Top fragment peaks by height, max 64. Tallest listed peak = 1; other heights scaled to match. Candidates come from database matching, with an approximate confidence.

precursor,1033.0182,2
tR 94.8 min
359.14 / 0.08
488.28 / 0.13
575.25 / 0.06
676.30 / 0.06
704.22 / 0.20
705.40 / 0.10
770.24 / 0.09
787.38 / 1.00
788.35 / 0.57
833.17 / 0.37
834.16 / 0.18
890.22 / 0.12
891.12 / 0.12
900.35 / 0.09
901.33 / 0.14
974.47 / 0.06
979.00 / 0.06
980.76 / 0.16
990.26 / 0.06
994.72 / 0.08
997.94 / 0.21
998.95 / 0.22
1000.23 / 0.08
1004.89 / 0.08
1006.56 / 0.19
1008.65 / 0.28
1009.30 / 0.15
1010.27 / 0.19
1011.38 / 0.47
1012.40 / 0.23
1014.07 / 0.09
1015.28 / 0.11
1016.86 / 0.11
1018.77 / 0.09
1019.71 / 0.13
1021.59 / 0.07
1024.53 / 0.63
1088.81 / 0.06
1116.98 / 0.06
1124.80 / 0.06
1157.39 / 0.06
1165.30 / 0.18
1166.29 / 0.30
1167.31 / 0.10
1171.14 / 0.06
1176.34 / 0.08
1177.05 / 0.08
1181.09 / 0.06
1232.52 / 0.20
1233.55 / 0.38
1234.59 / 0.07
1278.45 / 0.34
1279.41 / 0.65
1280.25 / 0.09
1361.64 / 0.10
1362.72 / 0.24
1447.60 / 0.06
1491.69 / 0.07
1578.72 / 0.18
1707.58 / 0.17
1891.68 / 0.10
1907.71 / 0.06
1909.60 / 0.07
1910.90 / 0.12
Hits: {"[TMT6plex]-EESEEGFQIPATITER": "99%"}
Mods: a TMT 6/10/11-plex tag on the N-terminus
Molecular formula: C86[13C]4H142N21[15N]O33
Calculated mass: 2064.0214 Da
Precursor error: +0.2 ppm
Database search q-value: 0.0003
Protein match: Serine/threonine-protein kinase DCLK1 (Dclk1, Q9JLM8)
Protein positions: 390-405
Species: Mus musculus
Neutral mass: 2064.022 Da
Fragment matches: 359.14 = b1 | 488.28 = b2 | 575.25 = b3 | 676.30 = a4 | 704.22 = b4 | 705.40 = b4 M+1 | 770.24 = y7-NH3 | 787.38 = y7 | 788.35 = y7 M+1 | 833.17 = b5 | 834.16 = b5 M+1 | 890.22 = b6 | 900.35 = y8 | 1009.30 = a7 | 1011.38 = y9-NH3 | 1012.40 = y9-NH3 M+1 | 1157.39 = y10-H2O | 1165.30 = b8 | 1232.52 = y11 | 1278.45 = b9 | 1361.64 = y12

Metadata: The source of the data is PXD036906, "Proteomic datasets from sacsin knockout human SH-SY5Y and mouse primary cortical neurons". The sample material stems from Mus musculus. Proteolytic enzyme: trypsin. MS/MS fragmentation: CID. Fragments were measured at unit resolution, so match them within 0.5 m/z.